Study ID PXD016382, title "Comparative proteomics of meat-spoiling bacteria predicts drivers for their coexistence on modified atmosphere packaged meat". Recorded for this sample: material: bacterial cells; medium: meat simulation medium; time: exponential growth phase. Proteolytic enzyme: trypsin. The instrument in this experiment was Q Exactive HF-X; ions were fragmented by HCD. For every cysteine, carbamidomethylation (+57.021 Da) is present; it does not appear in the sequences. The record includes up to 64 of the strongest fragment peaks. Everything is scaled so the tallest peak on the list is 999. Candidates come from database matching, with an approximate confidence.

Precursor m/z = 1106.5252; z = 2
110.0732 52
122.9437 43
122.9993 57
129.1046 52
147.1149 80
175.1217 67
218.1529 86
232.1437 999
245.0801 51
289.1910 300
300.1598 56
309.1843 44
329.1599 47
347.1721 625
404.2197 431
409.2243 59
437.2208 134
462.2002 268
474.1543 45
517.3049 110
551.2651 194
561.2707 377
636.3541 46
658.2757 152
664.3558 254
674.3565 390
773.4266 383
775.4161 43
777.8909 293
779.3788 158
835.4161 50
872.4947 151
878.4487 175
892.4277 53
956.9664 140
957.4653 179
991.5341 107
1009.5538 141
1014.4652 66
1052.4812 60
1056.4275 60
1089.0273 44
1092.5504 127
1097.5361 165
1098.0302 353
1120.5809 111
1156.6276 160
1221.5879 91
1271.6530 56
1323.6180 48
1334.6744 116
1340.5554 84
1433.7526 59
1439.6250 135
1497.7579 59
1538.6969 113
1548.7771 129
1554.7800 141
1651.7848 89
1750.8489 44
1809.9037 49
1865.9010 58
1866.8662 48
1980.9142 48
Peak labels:
Imm-H: 110.0732
y1+: 175.1217
y2+: 232.1437
DE internal: 245.0801
b3+: 300.1598
y3-H2O+: 329.1599
y3+: 347.1721
y4+: 462.2002
DEND internal: 474.1543
y5+: 561.2707
b6+: 658.2757
y6+: 674.3565
y7+: 773.4266
y14++: 777.8909
y8+: 872.4947
y16++: 892.4277
y9+: 1009.5538
y18++: 1014.4652
b10+: 1056.4275
y10+: 1156.6276
y11+: 1271.6530
b12+: 1340.5554
b13+: 1439.6250
y13+: 1497.7579
b14+: 1538.6969
y14+: 1554.7800
b15+: 1651.7848
b16+: 1750.8489
b18+: 1980.9142
Putative peptide: LADENDGPEDFHVVIVDN(+0.98)GR (very strong, 99%)
Modified residues: deamidation on N18; Calculated mass: 2211.0080 Da; Error: +12.6 ppm; Share of listed intensity explained: 55%; Bond coverage: 16 of 19; Organism: Brochothrix thermosphacta; Order not shown by the fragments: L1-A2, N5-D6, P8-E9